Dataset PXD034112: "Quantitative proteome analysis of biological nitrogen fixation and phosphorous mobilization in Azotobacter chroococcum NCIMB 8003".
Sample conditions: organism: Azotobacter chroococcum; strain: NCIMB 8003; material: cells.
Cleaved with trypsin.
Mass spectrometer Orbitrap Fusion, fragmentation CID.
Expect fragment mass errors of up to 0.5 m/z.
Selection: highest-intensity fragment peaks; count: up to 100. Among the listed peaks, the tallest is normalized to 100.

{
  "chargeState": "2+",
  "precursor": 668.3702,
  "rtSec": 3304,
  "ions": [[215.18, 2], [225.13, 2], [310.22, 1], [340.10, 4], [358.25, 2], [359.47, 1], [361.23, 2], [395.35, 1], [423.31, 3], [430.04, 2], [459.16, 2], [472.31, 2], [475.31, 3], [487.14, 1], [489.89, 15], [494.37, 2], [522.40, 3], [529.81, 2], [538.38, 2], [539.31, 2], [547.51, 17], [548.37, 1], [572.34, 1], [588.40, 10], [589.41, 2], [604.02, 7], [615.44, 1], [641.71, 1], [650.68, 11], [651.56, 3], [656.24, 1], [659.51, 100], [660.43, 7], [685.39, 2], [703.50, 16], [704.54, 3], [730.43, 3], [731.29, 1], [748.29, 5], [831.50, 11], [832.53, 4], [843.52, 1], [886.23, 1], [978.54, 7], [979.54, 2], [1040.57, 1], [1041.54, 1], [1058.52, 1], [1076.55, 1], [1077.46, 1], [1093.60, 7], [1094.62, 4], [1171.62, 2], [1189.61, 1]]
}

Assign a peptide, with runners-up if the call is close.
EIDFKDLNTLK - 0.99

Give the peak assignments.
y3 at 361.23, y4 at 475.31, y5 at 588.40, y6 at 703.50, y7 at 831.50, y8 at 978.54, y8^2 at 489.89, y9 at 1093.60, y9^2 at 547.51, y10^2 at 604.02, b6 at 748.29, y9-H2O^2 at 538.38, b3-H2O at 340.10, b6-H2O at 730.43, precursor-H2O^2 at 659.51, y5 isotope at 589.41, y6 isotope at 704.54, y7 isotope at 832.53, y8 isotope at 979.54, y9 isotope at 1094.62